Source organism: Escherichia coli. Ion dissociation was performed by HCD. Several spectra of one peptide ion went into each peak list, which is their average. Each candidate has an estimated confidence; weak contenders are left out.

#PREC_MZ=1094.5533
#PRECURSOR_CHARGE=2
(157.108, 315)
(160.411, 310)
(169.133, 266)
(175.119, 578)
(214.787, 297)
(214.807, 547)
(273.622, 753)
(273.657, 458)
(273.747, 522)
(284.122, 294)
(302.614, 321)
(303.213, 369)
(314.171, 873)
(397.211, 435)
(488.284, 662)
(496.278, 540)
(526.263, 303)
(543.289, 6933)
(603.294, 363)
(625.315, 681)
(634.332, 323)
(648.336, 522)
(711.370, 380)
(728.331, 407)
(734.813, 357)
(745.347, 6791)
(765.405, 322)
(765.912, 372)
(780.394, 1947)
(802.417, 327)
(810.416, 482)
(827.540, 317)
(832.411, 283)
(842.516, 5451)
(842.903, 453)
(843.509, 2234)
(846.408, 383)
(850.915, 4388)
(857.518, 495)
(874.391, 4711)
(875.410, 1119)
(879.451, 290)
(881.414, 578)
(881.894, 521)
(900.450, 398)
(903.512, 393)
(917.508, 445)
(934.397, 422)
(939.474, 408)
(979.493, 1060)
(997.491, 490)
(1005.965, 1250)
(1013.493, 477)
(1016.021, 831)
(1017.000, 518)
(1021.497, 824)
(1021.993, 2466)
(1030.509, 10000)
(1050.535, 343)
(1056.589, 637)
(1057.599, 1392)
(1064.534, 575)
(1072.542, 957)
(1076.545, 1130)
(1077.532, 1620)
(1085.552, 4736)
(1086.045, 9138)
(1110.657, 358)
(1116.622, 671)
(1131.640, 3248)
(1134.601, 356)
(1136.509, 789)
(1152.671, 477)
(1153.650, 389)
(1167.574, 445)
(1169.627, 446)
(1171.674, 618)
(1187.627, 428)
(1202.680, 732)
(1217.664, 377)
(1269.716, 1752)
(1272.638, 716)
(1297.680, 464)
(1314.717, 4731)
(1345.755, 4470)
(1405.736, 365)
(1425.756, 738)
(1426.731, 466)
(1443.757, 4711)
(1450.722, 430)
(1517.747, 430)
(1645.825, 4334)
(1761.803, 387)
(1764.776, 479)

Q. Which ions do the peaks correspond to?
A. y4+ = 488.284, y10+ = 1217.664, y11+ = 1314.717, y12+ = 1443.757, y14+ = 1645.825, b5+ = 543.289, b7+ = 745.347, b8+ = 874.391, b11+ = 1167.574, b15++ = 850.915, b16++ = 900.450, b18++ = 1021.497, y11-NH3+ = 1297.680, y12-H2O+ = 1425.756, y12-NH3+ = 1426.731, b5-NH3+ = 526.263, p-H2O++ = 1085.552, p-NH3++ = 1086.045, b8+ iso1 = 875.410

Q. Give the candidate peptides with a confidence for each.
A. RAVTDSDEPPVVRYDVQNK
Conf.: 0.99

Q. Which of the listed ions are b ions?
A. b5, b7, b8, b11, b15, b16 and b18.

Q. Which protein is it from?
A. Tryptophan--tRNA ligase (trpS, P00954), residues 222 to 240.

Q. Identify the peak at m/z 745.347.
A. The identity of the m/z 745.347 peak is b7+: the first 7 residues (RAVTDSD), charge 1+.